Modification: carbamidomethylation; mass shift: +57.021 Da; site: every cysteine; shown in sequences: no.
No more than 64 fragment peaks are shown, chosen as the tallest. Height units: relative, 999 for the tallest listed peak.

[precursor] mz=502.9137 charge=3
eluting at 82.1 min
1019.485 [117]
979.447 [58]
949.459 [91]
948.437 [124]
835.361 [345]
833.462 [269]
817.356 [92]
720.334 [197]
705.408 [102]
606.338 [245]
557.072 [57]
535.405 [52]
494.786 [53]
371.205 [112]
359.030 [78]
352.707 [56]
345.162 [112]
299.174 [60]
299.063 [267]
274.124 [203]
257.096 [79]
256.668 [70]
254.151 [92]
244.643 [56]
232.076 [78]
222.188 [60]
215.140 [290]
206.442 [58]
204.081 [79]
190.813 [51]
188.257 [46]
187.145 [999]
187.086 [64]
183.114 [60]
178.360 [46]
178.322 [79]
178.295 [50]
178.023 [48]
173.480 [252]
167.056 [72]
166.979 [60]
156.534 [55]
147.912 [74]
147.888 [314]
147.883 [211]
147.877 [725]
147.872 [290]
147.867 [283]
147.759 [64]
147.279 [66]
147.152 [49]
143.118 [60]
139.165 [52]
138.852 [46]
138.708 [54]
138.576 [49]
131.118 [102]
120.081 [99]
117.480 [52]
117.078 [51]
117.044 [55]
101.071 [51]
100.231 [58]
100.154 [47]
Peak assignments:
- 371.205: y3 +HSK
- 720.334: y6 +FSD
- 835.361: y7 +D
- 948.437: y8 +I
- 1019.485: y9 +A
- 215.140: b2 +TI
- 817.356: y7-H2O
- 187.145: a2
- 345.162: int(LCA)
- 120.081: immonium F
Match: TILCAIDFSDHSK
Reliability: 99%
Calculated mass: 1505.7184 Da; Error: +0.6 ppm; Share of listed intensity explained: 30%; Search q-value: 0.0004; Taxon: Nitratidesulfovibrio vulgaris; Measured neutral mass: 1505.719 Da; Order not shown by the fragments: T1-I2, L3-C4, F8-D10, H11-K13

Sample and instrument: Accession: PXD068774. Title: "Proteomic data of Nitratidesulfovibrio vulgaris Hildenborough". Species of origin: Nitratidesulfovibrio vulgaris str. Hildenborough. Recorded for this sample: strain: Hildenborough DSM 644; material: whole cell pellet; treatment: no sulfamethoxazole; dose: 0 µM; medium: hydrogen, acetate, sulfate; time: day 31, late stationary phase; extract: tryptic digest of crude extract. Cleaved with trypsin. Instrument: Orbitrap Fusion; fragmentation: HCD.